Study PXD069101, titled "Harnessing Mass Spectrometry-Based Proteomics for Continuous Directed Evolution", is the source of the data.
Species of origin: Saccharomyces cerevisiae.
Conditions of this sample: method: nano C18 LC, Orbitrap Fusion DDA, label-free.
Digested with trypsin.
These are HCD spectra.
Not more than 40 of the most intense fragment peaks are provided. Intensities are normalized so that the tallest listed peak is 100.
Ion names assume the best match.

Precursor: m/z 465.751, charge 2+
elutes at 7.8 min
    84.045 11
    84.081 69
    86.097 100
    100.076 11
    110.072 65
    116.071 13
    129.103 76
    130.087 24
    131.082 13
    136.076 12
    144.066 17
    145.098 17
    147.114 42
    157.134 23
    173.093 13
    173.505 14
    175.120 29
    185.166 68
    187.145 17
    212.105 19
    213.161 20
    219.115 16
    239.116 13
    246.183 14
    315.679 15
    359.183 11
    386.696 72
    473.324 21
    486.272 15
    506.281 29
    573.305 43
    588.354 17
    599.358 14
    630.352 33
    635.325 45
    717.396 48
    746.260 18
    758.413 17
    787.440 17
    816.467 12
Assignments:
- imm(L/I), 86.097
- y1-18, 129.103
- imm(K-17), 84.081
- imm(H), 110.072
- y1, 147.114
- y1-17, 130.087
- y7, 787.440
- b1, 144.066
- y4, 486.272
- y5, 599.358
- a1, 116.071
Hits:
1. (+42.01)-TSTLHTTK (0.99)
Modified residues: acetylation on the N-terminus
Calculated mass: 929.4818 Da
Intensity explained: 40%
Bond coverage: 4 of 7
Organism: Saccharomyces cerevisiae
Measured neutral mass: 929.487 Da
Residues the ladder does not order: S2-T3, H5-T7